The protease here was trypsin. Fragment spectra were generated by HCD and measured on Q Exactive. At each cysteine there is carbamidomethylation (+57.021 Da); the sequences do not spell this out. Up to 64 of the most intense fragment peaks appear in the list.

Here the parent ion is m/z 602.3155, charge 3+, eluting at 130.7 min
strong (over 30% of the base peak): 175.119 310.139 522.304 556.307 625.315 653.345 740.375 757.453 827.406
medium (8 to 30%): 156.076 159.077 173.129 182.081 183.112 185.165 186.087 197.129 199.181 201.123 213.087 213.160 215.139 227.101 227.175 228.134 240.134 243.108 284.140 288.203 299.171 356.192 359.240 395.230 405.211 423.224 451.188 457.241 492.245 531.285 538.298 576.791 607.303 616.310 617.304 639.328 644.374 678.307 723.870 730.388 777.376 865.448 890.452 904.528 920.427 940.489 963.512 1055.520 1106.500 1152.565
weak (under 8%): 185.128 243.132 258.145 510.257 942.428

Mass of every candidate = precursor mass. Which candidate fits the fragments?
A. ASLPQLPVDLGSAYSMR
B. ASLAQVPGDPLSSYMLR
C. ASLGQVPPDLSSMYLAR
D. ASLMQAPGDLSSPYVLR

Which one? C, ASLGQVPPDLSSMYLAR.

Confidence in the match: confident, 99%
Peak annotations: 159.077 (b2+), 173.129 (internal SL-CO), 175.119 (y1+), 183.112 (internal SL-H2O), 185.128 (internal LA), 186.087 (internal GQ), 197.129 (internal VP), 201.123 (internal SL), 213.087 (internal PD), 228.134 (internal QV), 240.134 (internal SLG-H2O), 258.145 (internal SLG), 299.171 (internal LGQ), 310.139 (internal PPD), 359.240 (y3+), 423.224 (internal PPDL), 457.241 (b5+), 510.257 (internal PPDLS), 522.304 (y4+), 538.298 (b6-H2O+), 556.307 (b6+), 576.791 (y10++), 616.310 (y11-H2O++), 625.315 (y11++), 653.345 (y5+), 740.375 (y6+), 827.406 (y7+), 865.448 (b9+), 940.489 (y8+), 1055.520 (y9+), 1152.565 (y10+)